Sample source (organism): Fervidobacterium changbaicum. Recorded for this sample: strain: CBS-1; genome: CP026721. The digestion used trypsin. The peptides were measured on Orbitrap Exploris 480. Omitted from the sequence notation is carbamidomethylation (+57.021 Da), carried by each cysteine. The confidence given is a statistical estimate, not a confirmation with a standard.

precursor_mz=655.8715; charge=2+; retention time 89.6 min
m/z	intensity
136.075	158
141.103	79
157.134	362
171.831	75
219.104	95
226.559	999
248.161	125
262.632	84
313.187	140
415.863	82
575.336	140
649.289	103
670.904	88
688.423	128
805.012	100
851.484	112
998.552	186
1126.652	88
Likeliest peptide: AIQFYIDLVTK, 50%; alternatively ALQFYIDLVTK, 50%
Observed mass: 1309.728 Da
Identified fragments under the best match:
136.075 → immonium Y
157.134 → a2
248.161 → y2
313.187 → b3
575.336 → y5
688.423 → y6
851.484 → y7
998.552 → y8